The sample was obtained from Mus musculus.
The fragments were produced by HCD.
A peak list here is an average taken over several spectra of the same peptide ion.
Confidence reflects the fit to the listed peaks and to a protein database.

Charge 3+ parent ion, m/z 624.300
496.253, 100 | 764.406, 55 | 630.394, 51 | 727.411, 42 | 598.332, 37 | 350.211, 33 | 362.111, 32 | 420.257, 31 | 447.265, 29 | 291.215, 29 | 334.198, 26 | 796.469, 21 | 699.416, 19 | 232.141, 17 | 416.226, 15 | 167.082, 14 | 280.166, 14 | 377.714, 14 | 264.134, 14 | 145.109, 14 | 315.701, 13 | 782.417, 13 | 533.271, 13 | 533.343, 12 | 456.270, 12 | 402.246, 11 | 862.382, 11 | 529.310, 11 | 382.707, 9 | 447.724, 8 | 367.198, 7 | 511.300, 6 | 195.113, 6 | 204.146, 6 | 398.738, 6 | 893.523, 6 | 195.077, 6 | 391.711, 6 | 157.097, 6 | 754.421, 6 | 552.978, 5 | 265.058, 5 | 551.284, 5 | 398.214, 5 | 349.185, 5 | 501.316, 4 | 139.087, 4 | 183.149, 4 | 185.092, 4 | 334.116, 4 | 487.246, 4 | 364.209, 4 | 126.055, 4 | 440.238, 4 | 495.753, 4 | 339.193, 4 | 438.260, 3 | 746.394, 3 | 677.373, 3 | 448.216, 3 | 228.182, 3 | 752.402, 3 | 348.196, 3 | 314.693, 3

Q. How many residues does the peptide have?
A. Its length is 14 residues.

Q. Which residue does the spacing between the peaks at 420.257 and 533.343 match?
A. The gap equals 113.086 and corresponds to leucine or isoleucine (L/I), which has a residue mass of 113.084.

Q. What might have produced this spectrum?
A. {"(itraq4)-SPSLS(ph)PSPPS(ph)PIEK(itraq4)": "high"}

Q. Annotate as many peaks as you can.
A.
145.11  tag ion
157.10  int PS-CO
167.08  int PS-H2O
185.09  int PS
195.11  int PP
204.15  a1
232.14  b1
265.06  int S(ph)P
291.22  y1
315.70  y4++
350.21  y5-H3PO4++
362.11  int PPS(ph)
398.21  b3-H2O
398.74  y6-H3PO4++
402.25  y2-H2O
416.23  b3
420.26  y2
447.27  y7-H3PO4++
447.72  y6++
487.25  y7-H2O++
496.25  y7++
501.32  a4
511.30  b4-H2O
529.31  b4
533.34  y3
598.33  b5-H3PO4
630.39  y4
699.42  y5-H3PO4
782.42  b7-H3PO4
796.47  y6-H3PO4
862.38  b7-H2O
893.52  y7-H3PO4

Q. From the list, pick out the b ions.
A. b1, b3 and b4.

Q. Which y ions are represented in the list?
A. y1, y2, y3, y4, y6 and y7.

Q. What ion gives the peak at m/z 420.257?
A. You are looking at y2 at m/z 420.257, which corresponds to the last 2 residues (EK), charge 1+.

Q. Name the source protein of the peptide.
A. Microtubule-associated protein 1B (Map1b, P14873), residues 1251 to 1264.